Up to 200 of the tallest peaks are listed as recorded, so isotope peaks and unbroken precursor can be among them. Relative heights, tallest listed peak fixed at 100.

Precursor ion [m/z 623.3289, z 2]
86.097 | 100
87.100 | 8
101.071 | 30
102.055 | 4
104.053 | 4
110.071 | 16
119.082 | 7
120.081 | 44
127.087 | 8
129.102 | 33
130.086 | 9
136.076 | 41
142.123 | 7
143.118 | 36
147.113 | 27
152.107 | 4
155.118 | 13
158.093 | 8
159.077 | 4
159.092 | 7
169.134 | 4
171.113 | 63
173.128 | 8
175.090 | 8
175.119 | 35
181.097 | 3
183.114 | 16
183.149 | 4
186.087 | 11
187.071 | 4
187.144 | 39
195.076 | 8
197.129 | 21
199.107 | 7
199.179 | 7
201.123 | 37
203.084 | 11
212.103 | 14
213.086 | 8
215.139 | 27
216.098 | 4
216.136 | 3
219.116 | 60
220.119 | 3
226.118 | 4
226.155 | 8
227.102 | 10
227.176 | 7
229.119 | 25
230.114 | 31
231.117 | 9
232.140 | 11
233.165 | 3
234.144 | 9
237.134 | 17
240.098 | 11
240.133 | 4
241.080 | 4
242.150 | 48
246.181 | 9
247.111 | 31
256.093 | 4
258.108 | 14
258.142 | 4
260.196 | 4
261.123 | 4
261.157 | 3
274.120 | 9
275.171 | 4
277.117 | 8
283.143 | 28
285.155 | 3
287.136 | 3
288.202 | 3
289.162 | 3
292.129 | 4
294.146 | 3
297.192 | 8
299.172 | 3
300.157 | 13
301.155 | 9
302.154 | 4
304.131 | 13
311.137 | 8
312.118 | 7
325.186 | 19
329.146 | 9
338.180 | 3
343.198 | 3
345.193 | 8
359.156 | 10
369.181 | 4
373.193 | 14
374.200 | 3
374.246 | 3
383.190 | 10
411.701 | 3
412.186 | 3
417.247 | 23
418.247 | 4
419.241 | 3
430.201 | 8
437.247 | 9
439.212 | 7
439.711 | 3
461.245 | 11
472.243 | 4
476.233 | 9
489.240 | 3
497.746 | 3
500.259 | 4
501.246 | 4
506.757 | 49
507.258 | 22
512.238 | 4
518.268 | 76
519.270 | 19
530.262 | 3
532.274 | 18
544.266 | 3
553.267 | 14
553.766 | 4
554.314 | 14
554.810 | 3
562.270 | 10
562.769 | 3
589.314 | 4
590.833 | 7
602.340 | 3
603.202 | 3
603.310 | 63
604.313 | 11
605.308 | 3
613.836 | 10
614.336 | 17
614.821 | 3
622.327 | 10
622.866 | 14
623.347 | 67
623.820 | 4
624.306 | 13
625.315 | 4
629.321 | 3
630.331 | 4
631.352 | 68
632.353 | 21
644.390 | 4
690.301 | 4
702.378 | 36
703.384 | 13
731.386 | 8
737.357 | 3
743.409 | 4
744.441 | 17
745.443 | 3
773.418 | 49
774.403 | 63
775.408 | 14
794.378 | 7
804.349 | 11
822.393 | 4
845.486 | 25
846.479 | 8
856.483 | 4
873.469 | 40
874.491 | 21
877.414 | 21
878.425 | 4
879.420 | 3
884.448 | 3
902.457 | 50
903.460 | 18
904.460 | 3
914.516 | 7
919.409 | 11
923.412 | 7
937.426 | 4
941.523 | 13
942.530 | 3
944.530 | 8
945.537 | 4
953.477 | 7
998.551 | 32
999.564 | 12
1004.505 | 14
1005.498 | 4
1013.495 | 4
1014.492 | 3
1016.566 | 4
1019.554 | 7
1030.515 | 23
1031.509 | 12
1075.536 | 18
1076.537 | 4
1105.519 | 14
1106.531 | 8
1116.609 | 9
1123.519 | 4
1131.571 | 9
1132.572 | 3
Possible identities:
- VAAMVGQIDDVK (probable)
Share of listed intensity explained: 22%
Taxon: Psylliodes chrysocephalus
Neutral mass: 1244.643 Da
Order not shown by the fragments: V1-A2, G6-Q7
Assignments: imm(L/I) (86.097), imm(L/I) isotope (87.100), imm(Q) (101.071), imm(M) (104.053), y1-H2O+ (129.102), y1-NH3+ (130.086), a2+ (143.118), y1+ (147.113), b2+ (171.113), b3+ (242.150), y2+ (246.181), AAM internal (274.120), VGQ internal (285.155), GQI internal (299.172), AMV internal (302.154), y3-H2O+ (343.198), a4+ (345.193), b4+ (373.193), b4+ isotope (374.200), y4+ (476.233), y5+ (589.314), parent-NH3++ (614.821), y7+ (774.403), y7+ isotope (775.408), y8+ (873.469), y9+ (1004.505), y10+ (1075.536), y10+ isotope (1076.537)
Likely also present: LTQEAVADLER, charge 2, m/z 622.83; its peaks: y1+ (175.119), b2+ (215.139), y3+ (417.247), b4+ (472.243), y4+ (532.274), y5+ (603.310), y6+ (702.378), y7+ (773.418), y8+ (902.457), y9+ (1030.515), y10+ (1131.571)

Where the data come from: Material from Psylliodes chrysocephalus was analysed. Experimental condition: material: whole body, adult females (pool of 4). Enzymatic digestion was performed using trypsin. Spectra were acquired by HCD fragmentation; the instrument was Q Exactive.